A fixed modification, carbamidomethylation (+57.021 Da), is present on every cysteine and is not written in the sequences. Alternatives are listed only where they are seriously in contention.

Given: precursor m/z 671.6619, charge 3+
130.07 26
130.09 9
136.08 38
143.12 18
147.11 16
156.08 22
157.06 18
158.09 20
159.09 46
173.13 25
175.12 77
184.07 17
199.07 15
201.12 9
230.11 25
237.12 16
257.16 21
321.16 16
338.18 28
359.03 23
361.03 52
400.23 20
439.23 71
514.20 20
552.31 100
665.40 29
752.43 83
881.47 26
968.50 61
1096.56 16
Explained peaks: 175.12 is y1 +R, 338.18 is y2 +Y, 439.23 is y3 +T, 552.31 is y4 +I, 665.40 is y5 +I, 752.43 is y6 +S, 881.47 is y7 +E, 968.50 is y8 +S, 1096.56 is y9 +Q, 158.09 is y1-NH3, 321.16 is y2-NH3, 184.07 is b3-H2O, 514.20 is b6-H2O, 173.13 is internal-SI-CO, 201.12 is internal-SI, 230.11 is internal-TQ, 136.08 is Y immonium, 159.09 is W immonium
Proposed sequence: GGSSGWGGGLTQSESIITYR
Est. probability: 90%
PTMs: none | Theoretical neutral mass: 2011.9599 Da | Cleavages seen: 9 of 19 | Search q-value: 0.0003 | Protein match: Complement C8 alpha chain (C8A, A0A5F5PQS3) | Protein's organism: Equus caballus | Order taken from the database: G1-T11

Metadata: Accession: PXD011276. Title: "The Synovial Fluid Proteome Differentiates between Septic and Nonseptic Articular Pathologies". The analysed material came from Equus caballus. The enzyme used for digestion was trypsin. Instrument = Q Exactive.